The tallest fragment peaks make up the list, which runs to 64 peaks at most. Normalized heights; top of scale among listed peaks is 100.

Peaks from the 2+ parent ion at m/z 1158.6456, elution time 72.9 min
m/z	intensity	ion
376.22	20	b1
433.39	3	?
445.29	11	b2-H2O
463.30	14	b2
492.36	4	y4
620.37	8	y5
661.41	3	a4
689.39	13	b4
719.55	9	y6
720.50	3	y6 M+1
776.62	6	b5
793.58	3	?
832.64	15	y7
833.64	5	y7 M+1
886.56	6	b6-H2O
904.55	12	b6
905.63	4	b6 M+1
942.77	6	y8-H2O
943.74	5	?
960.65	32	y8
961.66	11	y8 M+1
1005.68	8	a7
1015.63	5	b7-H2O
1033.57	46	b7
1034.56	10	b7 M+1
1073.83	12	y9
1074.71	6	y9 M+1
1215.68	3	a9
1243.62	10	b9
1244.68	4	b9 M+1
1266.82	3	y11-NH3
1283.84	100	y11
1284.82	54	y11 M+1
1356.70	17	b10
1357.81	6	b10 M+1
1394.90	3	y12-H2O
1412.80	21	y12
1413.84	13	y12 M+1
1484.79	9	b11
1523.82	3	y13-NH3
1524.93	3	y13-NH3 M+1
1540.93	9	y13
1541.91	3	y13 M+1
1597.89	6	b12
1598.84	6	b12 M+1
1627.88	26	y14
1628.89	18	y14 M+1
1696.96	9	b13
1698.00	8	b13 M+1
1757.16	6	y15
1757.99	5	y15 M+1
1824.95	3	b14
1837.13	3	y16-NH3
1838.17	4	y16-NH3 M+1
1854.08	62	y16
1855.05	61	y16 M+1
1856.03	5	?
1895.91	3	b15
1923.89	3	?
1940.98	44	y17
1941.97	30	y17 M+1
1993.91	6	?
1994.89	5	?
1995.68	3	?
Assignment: (+304.21)-ASPESQEPLIQLVQAFVR (0.99)
PTMs: an iTRAQ 8-plex tag on the N-terminus | Monoisotopic mass: 2315.2792 Da | Precursor error: -1.1 ppm | Intensity explained: 96% | Bonds covered: 14 of 17 | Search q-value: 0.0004 | Protein match: Nucleoporin NUP188 (Nup188, F1LRC6)

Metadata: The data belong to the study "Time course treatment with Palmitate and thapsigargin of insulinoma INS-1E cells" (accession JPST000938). Species sampled: Rattus rattus. Sample conditions: material: INS-1E insulinoma cells; strain: INS-1E. Protease: trypsin. The instrument in this experiment was LTQ Orbitrap Velos; ions were fragmented by CID. Fragment tolerance: 0.5 m/z.